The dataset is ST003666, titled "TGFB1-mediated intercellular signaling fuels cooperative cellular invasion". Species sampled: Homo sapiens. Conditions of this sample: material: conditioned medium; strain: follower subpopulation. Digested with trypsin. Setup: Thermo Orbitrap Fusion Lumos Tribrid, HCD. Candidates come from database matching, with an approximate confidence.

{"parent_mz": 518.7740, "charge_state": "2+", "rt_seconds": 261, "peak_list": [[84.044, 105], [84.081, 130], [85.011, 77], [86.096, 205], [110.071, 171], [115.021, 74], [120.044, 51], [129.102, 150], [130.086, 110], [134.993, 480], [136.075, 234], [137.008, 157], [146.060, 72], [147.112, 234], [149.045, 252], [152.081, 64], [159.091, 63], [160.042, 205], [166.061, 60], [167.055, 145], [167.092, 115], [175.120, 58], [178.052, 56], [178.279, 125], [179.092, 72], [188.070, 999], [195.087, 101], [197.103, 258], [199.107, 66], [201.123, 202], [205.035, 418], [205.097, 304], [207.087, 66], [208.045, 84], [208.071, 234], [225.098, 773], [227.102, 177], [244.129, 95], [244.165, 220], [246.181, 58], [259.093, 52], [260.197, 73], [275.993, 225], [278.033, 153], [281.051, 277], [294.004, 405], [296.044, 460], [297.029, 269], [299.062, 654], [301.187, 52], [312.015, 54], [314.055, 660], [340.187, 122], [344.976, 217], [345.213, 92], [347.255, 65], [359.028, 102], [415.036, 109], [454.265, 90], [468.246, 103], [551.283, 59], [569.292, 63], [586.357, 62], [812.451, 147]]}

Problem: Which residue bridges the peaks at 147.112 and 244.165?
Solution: That is a gap of 97.053, so it matches proline (P) (residue mass 97.053).

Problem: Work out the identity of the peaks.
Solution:
m/z 225.098: b2
m/z 197.103: a2
m/z 147.112: y1
m/z 244.165: y2
m/z 86.096: immonium L/I
m/z 110.071: immonium H
m/z 129.102: y1-H2O
m/z 812.451: y7
m/z 84.081: immonium K-NH3
m/z 130.086: y1-NH3
m/z 84.044: immonium E-H2O
m/z 345.213: y3
m/z 207.087: b2-H2O
m/z 586.357: y5

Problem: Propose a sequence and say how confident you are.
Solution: SHPELQTPK
Estimated probability: 0.99
Could also be: none close